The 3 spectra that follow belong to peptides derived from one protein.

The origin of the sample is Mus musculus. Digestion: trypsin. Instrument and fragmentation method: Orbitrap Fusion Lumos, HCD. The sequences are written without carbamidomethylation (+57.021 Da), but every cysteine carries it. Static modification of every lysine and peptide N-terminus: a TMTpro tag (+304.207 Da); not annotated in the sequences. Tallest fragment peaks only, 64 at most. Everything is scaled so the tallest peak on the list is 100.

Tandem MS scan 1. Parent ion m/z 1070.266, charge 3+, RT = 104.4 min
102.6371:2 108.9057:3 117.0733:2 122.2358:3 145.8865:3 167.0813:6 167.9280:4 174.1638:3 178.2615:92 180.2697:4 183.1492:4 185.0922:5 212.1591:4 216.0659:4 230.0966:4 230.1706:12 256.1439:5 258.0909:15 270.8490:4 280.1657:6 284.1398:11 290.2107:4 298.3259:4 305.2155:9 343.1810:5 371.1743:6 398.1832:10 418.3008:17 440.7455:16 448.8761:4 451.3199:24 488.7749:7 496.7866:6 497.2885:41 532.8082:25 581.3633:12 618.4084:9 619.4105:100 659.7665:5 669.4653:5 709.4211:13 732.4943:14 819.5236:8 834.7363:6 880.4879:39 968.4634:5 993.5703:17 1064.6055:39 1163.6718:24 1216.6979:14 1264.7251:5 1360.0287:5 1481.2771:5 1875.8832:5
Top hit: LYQGNLAVTTLGSPCLPWNSLPAK [confident]
Peak identities:
167.08,int. SP-H2O
185.09,int. SP
230.10,int. PC-CO
256.14,int. PW-CO
258.09,int. PC
284.14,int. PW
305.22,cleaved tag
371.17,int. PCL
398.18,int. PWN
418.30,b1+
451.32,y1+
581.36,b2+
619.41,y3+
709.42,b3+
732.49,y4+
819.52,y5+
880.49,b5+
993.57,b6+
1064.61,b7+
1163.67,b8+
1216.70,y8+
1264.73,b9+

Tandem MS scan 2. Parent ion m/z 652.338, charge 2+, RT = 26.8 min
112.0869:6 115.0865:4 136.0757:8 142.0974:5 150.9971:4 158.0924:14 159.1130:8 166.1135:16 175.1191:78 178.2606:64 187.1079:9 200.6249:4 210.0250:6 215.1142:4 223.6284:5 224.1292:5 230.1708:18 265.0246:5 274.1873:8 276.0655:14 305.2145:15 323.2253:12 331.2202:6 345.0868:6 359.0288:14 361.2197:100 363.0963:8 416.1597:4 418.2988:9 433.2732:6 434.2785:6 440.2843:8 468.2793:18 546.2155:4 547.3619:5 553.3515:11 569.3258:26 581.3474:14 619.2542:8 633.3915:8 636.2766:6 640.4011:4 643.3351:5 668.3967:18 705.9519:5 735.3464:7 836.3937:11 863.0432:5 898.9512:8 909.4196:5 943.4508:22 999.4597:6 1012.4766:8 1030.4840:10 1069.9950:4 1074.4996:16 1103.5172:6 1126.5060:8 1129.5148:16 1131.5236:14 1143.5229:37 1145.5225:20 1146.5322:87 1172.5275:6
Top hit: YTVCDSVR [confident]
Peak identities:
112.09,imm. R-NH3
136.08,imm. Y
158.09,y1-NH3+
175.12,y1+
274.19,y2+
305.21,cleaved tag
345.09,int. CDS-H2O
361.22,y3+
363.10,int. CDS
440.28,a1+
468.28,b1+
569.33,b2+
619.25,y5-NH3+
636.28,y5+
640.40,a3+
643.34,prec-H2O++
668.40,b3+
735.35,y6+
836.39,y7+
943.45,b5+
1012.48,b6-H2O+
1030.48,b6+

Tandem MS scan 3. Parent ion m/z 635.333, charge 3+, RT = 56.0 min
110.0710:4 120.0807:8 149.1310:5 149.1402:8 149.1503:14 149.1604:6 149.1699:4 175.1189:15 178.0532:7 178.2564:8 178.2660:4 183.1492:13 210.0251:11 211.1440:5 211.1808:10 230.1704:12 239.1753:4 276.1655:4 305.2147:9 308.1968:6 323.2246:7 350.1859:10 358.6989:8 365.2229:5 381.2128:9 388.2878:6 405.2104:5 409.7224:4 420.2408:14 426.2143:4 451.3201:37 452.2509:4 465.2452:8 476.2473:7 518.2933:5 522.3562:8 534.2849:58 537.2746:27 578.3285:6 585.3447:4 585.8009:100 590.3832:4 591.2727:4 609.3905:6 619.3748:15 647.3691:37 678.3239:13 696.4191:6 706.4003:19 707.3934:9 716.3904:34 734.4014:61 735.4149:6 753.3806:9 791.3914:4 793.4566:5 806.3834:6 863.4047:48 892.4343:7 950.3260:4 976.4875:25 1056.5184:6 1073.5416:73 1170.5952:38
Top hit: DNLSPPLGQCLTER [confident]
Peak identities:
175.12,y1+
183.15,int. PL-CO
211.14,int. PL
305.21,cleaved tag
308.20,int. PPL
405.21,y3+
420.24,b1+
518.29,y4+
534.28,b2+
537.27,y9++
585.80,y10++
619.37,a3+
647.37,b3+
678.32,y5+
716.39,b4-H2O+
734.40,b4+
806.38,y6+
863.40,y7+
976.49,y8+
1056.52,y9-NH3+
1073.54,y9+
1170.60,y10+

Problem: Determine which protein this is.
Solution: Prothrombin (F2, P19221).

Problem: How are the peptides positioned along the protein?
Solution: YTVCDSVR (88-95), DNLSPPLGQCLTER (206-219), LYQGNLAVTTLGSPCLPWNSLPAK (222-245).

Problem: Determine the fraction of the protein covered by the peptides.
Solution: 7% (46 of 618 residues).